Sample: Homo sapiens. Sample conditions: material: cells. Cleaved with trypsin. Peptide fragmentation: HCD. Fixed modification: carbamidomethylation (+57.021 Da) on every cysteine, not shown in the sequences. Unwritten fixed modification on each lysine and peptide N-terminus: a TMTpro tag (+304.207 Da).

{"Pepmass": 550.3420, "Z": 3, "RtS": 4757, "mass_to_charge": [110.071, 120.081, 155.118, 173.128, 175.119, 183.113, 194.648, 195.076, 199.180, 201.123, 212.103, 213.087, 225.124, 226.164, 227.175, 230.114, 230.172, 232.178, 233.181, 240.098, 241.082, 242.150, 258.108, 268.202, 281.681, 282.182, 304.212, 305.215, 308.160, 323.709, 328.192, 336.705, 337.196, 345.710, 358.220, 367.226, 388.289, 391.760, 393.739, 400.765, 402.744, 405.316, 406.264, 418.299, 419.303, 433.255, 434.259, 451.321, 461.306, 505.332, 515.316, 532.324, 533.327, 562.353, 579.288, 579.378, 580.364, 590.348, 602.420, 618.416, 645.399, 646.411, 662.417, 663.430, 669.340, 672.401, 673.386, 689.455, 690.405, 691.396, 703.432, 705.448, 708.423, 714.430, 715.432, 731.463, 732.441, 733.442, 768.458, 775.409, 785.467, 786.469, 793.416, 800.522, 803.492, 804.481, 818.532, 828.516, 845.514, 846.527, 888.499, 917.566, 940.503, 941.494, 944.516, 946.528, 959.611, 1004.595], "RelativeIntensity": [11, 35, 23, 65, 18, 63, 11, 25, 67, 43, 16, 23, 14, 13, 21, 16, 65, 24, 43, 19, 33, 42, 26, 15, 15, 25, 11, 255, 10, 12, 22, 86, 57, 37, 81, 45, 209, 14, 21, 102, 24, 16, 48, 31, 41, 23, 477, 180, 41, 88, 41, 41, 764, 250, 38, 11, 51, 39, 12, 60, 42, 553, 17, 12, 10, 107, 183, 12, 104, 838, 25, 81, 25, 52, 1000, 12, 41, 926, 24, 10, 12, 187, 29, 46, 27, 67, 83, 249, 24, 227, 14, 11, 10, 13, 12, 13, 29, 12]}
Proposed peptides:
1. EVLSLLQE[-18.0106]K [strong]
Modifications: dehydration on E8
Theoretical neutral mass: 1648.0057 Da
Share of listed intensity explained: 70%
Cleavages seen: 8 of 8
Protein: Monofunctional C1-tetrahydrofolate synthase, mitochondrial (MTHFD1L, Q6UB35)
Residues: 84-92
Organism: Homo sapiens
Measured neutral mass: 1648.004 Da
Matched peaks: 173.128 -> internal-LS-CO; 183.113 -> internal-LS-H2O; 199.180 -> internal-LL-CO; 201.123 -> internal-LS; 212.103 -> internal-QE[-18.0106]-CO; 226.164 -> y(1) 2+; 227.175 -> internal-LL; 240.098 -> internal-QE[-18.0106]; 242.150 -> internal-LQ; 281.681 -> y(2) 2+; 305.215 -> tag ion; 336.705 -> y(3)-H2O 2+; 337.196 -> y(3)-NH3 2+; 345.710 -> y(3) 2+; 393.739 -> y(4)-NH3 2+; 406.264 -> a(1); 434.259 -> b(1); 451.321 -> y(1); 505.332 -> a(2); 515.316 -> b(2)-H2O; 533.327 -> b(2); 562.353 -> y(2); 618.416 -> a(3); 646.411 -> b(3); 672.401 -> y(3)-H2O; 673.386 -> y(3)-NH3; 705.448 -> a(4); 715.432 -> b(4)-H2O; 733.442 -> b(4); 786.469 -> y(4)-NH3; 803.492 -> y(4); 818.532 -> a(5); 828.516 -> b(5)-H2O; 846.527 -> b(5); 959.611 -> b(6)